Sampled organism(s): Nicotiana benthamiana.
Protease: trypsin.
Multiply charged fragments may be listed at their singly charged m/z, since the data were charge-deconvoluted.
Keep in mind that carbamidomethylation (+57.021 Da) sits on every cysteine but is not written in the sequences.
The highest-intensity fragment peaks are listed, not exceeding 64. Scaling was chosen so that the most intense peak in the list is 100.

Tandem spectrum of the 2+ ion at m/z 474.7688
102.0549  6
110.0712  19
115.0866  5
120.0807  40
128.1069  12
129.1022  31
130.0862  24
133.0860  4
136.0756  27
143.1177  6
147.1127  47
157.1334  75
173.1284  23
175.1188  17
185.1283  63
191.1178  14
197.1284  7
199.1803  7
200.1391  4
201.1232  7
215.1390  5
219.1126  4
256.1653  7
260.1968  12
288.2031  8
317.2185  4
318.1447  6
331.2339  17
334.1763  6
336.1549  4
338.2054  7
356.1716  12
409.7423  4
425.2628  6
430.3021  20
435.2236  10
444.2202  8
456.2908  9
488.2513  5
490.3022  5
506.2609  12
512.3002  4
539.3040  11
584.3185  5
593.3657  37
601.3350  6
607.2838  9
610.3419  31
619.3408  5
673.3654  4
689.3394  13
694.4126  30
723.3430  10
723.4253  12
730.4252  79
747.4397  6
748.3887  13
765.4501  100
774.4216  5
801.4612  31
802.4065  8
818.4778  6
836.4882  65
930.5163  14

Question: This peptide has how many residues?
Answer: Its length is 8 residues.

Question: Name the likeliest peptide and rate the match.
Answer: FAHYLGIK
Confidence in the match: 99%
Next best: none

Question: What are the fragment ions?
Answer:
147.11 y1 +K
260.20 y2 +I
317.22 y3 +G
430.30 y4 +L
593.37 y5 +Y
730.43 y6 +H
801.46 y7 +A
219.11 b2 +FA
356.17 b3 +H
689.34 b6 +YLG
129.10 y1-H2O
130.09 y1-NH3
191.12 a2
334.18 int. YLG
110.07 immonium H
120.08 immonium F
136.08 immonium Y

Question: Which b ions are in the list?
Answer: b2, b3 and b6.